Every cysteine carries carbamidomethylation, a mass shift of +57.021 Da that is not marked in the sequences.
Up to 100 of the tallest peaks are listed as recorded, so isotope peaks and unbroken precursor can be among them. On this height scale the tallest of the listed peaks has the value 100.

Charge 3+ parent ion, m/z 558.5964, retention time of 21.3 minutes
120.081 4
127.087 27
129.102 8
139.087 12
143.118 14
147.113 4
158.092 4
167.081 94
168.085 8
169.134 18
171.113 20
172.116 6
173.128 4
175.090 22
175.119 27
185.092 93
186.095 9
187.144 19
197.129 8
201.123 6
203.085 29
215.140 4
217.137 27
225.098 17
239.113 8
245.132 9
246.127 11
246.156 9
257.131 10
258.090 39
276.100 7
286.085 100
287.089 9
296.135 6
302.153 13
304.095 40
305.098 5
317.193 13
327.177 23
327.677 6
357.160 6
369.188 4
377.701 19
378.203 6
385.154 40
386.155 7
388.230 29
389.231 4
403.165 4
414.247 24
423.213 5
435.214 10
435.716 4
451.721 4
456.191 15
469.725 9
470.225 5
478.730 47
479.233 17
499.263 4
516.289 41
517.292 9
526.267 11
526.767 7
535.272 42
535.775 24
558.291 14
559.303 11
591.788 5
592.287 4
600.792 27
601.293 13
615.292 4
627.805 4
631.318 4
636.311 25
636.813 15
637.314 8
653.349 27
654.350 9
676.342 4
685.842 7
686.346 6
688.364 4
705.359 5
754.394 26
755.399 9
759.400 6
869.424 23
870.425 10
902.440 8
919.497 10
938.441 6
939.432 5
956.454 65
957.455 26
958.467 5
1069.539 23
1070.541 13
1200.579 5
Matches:
1. [Carbamyl]-EMVAMLSDTHQAAAR (confidence 40%)
Interpreted peaks: 175.119 (y1), 246.156 (y2), 317.193 (y3), 388.230 (y4), 516.289 (y5), 653.349 (y6), 327.177 (y6(2+)), 754.394 (y7), 377.701 (y7(2+)), 869.424 (y8), 435.214 (y8(2+)), 956.454 (y9), 478.730 (y9(2+)), 1069.539 (y10), 535.272 (y10(2+)), 1200.579 (y11), 600.792 (y11(2+)), 636.311 (y12(2+)), 685.842 (y13(2+)), 304.095 (b2), 403.165 (b3), 158.092 (y1-NH3), 499.263 (y5-NH3), 369.188 (y7-NH3(2+)), 938.441 (y9-H2O), 939.432 (y9-NH3), 469.725 (y9-H2O(2+)), 526.267 (y10-H2O(2+)), 591.788 (y11-H2O(2+)), 286.085 (b2-H2O), 385.154 (b3-H2O), 456.191 (b4-H2O), 276.100 (a2), 143.118 (int. VA-CO), 171.113 (int. VA), 173.128 (int. LS-CO), 175.090 (int. AM-CO), 201.123 (int. LS), 203.085 (int. AM), 217.137 (int. ML-CO), 239.113 (int. TH), 245.132 (int. ML), 302.153 (int. MVA), 172.116 (int. VA+i), 287.089 (b2-H2O+i), 305.098 (b2+i), 327.677 (y6(2+)+i), 378.203 (y7(2+)+i), 386.155 (b3-H2O+i), 389.231 (y4+i), 435.716 (y8(2+)+i), 470.225 (y9-H2O(2+)+i), 479.233 (y9(2+)+i), 517.292 (y5+i), 526.767 (y10-H2O(2+)+i), 535.775 (y10(2+)+i), 592.287 (y11-H2O(2+)+i), 601.293 (y11(2+)+i), 636.813 (y12(2+)+i), 637.314 (y12(2+)+2i), 654.350 (y6+i), 686.346 (y13(2+)+i), 755.399 (y7+i), 870.425 (y8+i), 957.455 (y9+i), 958.467 (y9+2i), 1070.541 (y10+i)

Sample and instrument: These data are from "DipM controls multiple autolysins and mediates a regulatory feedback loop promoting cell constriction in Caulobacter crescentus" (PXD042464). The sample under study is from Caulobacter vibrioides. Recorded for this sample: strain: NA1000 derivative; material: cells; extract: anti-FLAG co-immunoprecipitation after formaldehyde crosslinking. Protein cleavage by trypsin. Acquisition: HCD on Q Exactive Plus.